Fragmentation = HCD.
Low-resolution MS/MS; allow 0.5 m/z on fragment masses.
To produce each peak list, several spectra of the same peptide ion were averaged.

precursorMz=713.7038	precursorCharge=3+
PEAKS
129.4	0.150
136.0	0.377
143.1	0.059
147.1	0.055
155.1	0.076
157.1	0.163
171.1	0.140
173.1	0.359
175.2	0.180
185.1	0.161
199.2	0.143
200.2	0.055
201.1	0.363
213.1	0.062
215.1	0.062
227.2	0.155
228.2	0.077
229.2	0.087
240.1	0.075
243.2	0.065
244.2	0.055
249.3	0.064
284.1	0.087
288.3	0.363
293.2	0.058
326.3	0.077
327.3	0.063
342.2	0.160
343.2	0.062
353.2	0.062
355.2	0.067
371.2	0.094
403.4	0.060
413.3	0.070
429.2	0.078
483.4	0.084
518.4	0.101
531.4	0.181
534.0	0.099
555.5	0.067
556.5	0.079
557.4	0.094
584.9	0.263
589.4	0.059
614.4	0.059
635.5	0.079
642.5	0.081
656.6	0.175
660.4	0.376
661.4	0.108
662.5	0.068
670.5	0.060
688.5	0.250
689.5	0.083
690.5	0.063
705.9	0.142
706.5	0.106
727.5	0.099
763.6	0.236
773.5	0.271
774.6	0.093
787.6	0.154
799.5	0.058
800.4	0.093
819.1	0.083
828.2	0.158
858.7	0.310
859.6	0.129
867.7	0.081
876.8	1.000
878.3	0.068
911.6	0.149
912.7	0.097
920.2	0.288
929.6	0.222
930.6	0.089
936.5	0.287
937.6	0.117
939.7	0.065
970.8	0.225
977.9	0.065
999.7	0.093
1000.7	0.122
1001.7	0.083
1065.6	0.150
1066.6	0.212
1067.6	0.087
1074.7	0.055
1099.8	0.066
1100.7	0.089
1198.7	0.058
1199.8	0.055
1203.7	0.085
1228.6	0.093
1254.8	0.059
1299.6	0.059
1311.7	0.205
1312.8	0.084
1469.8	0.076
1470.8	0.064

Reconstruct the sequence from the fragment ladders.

With m/z 713.7038 and charge 3+, the precursor has a neutral mass of 2138.090 Da.

Here is the y series, read from the C-terminus and starting from water plus a proton (19.018):
y1 175.2: +156.2 = R
y2 288.3: +113.1 = L/I
y3 403.4: +115.1 = D
y4 531.4: +128.0 = K/Q
y5 660.4: +129.0 = E
y6 773.5: +113.1 = L/I
y7 936.5: +163.0 = Y
y8 1065.6: +129.1 = E
y9 1228.6: +163.0 = Y
y10 1299.6: +71.0 = A
y12 1469.8: +170.2 = possibly A + V, or G + L/I (order not shown)
Gap between the last y ion and the whole peptide (MH+): 669.3 = an unassigned stretch

Reading the b ions from the N-terminus, with a proton (1.007) as the start:
b2 185.1: +184.1 = possibly A + L/I, or P + S (order not shown)
b4 413.3: +228.2 = possibly D + L/I, or E + V, or M + P, or N + N (order not shown)
b6 670.5: +257.2 = possibly A + W, or E + K/Q, or R + T (order not shown)
b7 727.5: +57.0 = G
b9 911.6: +184.1 = possibly A + L/I, or P + S (order not shown)
b10 1074.7: +163.1 = Y
b11 1203.7: +129.0 = E

The complement of y 1299.6 lies 113.0 from b 727.5: L/I

Sequence with mass gaps: (184.1 Da)(228.2 Da)(257.2 Da)GLAYEYLE(K/Q)DLR. Each L may be isoleucine.

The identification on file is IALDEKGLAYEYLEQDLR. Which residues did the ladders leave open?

The gap of 184.1 is IA, calculated 184.121.
The gap of 228.2 is LD, calculated 228.111.
The gap of 257.2 is EK, calculated 257.138.
Whole peptide: calculated 2138.090 Da, measured 2138.090.

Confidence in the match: 99%
Explained peaks: 136.0 [Imm-Y]; 157.1 [a2 or y1-H2O]; 175.2 [y1]; 185.1 [b2]; 288.3 [y2]; 403.4 [y3]; 413.3 [b4]; 531.4 [y4]; 642.5 [a6 or y5-H2O]; 660.4 [y5]; 661.4 [y5 isotope]; 670.5 [b6]; 727.5 [b7]; 773.5 [y6]; 774.6 [y6 isotope]; 799.5 [y13++]; 911.6 [b9]; 912.7 [b9 isotope]; 936.5 [y7]; 937.6 [y7 isotope]; 1065.6 [y8]; 1074.7 [b10]; 1203.7 [b11]; 1228.6 [y9]; 1299.6 [y10]; 1469.8 [y12]; 1470.8 [y12 isotope]